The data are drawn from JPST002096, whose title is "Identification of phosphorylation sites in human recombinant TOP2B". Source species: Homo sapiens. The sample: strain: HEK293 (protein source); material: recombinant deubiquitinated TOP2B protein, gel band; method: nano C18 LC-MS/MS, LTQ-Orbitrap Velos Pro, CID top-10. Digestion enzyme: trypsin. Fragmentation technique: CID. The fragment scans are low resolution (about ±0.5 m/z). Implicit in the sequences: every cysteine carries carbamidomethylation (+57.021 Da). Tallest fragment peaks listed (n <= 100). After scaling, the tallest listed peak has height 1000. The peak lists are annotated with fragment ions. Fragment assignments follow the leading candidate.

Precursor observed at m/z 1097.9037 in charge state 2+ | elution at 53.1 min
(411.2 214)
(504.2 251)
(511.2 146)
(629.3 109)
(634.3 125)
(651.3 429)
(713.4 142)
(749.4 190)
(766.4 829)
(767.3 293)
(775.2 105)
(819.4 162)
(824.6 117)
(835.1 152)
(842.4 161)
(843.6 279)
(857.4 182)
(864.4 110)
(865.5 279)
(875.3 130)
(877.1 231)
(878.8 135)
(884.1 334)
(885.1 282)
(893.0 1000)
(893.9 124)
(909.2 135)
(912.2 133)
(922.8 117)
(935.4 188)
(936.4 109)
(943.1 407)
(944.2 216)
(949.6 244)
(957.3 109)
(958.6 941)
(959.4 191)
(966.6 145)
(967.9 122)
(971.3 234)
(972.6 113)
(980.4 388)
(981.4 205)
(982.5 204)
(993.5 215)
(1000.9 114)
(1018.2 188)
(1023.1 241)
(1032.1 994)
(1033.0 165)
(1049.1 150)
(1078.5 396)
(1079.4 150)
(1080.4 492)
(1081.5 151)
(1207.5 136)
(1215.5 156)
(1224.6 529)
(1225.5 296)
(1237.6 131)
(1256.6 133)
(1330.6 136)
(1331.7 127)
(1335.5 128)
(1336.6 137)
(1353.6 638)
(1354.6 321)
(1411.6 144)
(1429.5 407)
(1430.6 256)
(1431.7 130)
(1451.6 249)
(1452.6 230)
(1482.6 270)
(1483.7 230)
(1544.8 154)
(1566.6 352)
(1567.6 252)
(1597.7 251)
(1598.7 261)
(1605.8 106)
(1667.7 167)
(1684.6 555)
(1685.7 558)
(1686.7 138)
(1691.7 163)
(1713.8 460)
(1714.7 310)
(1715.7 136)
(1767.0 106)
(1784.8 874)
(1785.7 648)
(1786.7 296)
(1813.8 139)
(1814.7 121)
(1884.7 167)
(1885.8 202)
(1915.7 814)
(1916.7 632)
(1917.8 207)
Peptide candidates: unknown